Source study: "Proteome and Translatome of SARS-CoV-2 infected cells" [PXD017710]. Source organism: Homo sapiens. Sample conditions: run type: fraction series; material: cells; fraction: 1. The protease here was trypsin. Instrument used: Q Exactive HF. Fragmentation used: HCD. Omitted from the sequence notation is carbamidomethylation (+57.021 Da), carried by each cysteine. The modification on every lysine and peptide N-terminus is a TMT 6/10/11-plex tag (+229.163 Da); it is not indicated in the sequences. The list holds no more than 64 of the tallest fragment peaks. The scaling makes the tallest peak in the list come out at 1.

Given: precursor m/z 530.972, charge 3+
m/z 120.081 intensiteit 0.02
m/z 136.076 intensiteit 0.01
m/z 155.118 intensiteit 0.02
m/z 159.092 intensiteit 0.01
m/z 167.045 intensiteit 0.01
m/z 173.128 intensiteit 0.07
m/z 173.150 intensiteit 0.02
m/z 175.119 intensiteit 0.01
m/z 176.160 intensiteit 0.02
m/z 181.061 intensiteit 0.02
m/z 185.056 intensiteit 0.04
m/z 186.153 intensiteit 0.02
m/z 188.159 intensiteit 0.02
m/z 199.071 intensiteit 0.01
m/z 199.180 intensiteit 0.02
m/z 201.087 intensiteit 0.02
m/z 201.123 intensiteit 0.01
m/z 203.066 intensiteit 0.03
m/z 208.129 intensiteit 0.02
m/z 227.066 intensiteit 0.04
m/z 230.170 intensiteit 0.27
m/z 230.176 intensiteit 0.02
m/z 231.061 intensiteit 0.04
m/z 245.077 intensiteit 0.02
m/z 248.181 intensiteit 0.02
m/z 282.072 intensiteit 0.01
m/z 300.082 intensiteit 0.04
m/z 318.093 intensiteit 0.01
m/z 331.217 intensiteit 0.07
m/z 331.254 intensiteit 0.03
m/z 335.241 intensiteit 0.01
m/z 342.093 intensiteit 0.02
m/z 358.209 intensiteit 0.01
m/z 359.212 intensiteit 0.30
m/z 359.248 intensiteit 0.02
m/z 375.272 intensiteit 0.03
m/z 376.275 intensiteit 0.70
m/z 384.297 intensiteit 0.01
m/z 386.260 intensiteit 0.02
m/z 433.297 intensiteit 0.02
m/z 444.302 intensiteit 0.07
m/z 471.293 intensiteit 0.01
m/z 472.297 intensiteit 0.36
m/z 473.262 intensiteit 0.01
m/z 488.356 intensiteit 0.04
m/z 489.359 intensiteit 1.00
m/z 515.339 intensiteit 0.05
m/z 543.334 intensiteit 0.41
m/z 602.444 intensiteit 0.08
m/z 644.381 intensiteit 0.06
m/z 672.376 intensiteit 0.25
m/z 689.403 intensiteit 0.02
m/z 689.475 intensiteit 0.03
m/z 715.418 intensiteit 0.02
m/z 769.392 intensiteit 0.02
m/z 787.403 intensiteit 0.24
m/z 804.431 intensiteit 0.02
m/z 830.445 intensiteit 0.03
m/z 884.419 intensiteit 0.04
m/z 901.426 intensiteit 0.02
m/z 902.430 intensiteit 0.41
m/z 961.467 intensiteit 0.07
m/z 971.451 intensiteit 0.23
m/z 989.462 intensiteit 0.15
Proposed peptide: ELAEDDSILK (99%)
Molecular formula: C64[13C]8H121N13[15N]2O24 | Theoretical neutral mass: 1589.8918 Da | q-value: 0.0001 | Residues the ladder does not order: none
Ions assigned:
int SI-CO: 173.128
int DS-H2O: 185.056
int AE: 201.087
int SI: 201.123
int DS: 203.066
int ED-H2O: 227.066
tag ion: 230.170
int DD: 231.061
int ED: 245.077
int DDS-H2O: 300.082
int DDS: 318.093
a1: 331.217
b1: 359.212
y1-NH3: 359.248
y1: 376.275
a2: 444.302
b2: 472.297
y2: 489.359
a3: 515.339
b3: 543.334
y3: 602.444
a4: 644.381
b4: 672.376
y4: 689.475
b5-H2O: 769.392
b5: 787.403
b6-H2O: 884.419
b6: 902.430
a7: 961.467
b7-H2O: 971.451
b7: 989.462